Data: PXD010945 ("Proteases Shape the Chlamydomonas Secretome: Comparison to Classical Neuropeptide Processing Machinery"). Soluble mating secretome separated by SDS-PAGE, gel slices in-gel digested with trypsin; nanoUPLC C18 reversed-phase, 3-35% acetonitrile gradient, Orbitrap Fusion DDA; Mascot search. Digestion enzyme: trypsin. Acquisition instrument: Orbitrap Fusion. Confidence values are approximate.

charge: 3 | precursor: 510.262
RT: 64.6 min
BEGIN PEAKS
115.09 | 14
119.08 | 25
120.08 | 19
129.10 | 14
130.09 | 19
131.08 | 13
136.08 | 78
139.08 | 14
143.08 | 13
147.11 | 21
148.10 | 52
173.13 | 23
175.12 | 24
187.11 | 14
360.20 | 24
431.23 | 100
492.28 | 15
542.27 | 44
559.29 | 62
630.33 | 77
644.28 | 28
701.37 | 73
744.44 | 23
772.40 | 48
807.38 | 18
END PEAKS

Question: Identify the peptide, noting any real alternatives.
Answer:
  VGESAEALAAAQAANR (prob. 0.99)

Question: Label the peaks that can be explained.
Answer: internal-AA-CO at 115.09 | a(2) at 129.10 | internal-AA at 143.08 | y(1) at 175.12 | y(3) at 360.20 | y(4) at 431.23 | y(5)-NH3 at 542.27 | y(5) at 559.29 | y(6) at 630.33 | b(7) at 644.28 | y(7) at 701.37 | y(8) at 772.40

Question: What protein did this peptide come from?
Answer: SnoaL-like domain-containing protein (CHLRE_16g655650v5, A0A2K3CT81), residues 280 to 295.

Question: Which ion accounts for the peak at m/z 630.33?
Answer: That's y(6) at m/z 630.33, in other words the last 6 residues (AQAANR), charge 1+.

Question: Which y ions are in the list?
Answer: y1, y3, y4, y5, y6, y7 and y8.